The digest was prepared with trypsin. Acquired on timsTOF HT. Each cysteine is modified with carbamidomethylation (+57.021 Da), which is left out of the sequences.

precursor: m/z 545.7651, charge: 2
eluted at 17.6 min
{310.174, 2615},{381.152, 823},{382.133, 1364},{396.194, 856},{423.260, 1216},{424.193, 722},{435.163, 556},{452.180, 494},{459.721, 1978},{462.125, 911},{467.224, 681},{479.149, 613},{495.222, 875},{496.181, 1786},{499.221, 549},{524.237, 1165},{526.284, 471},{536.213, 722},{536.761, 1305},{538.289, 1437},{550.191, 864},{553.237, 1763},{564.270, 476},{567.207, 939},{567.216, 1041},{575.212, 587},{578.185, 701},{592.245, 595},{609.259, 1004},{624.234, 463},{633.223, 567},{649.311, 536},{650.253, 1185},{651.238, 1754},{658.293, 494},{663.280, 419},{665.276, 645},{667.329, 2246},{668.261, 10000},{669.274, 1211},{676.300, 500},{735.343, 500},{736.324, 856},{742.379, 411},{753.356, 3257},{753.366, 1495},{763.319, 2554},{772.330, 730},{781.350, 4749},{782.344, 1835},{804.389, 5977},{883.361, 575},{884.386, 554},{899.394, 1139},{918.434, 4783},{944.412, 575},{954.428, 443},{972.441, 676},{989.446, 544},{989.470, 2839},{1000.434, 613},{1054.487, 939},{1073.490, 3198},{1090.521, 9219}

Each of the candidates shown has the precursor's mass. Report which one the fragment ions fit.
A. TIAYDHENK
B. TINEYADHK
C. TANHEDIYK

C
Matching b and y ions: 3 for A, 2 for B and 13 for C.

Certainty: 0.99
Interpreted peaks:
* 668.26 = b6
* 1090.52 = p
* 804.39 = y6
* 918.43 = y7
* 781.35 = b7
* 753.36 = a7
* 989.47 = y8
* 310.17 = y2
* 667.33 = y5
* 459.72 = y7 2+
* 496.18 = int(NHED)
* 553.24 = b5
* 651.24 = b6-NH3
* 538.29 = y4
* 382.13 = int(HED)
* 536.76 = p-H2O 2+
* 423.26 = y3
* 650.25 = b6-H2O
* 495.22 = int(HEDI)
* 381.15 = int(NHE)
* 424.19 = b4
* 536.21 = b5-NH3
* 972.44 = y8-NH3
* 944.41 = b8
* 649.31 = y5-H2O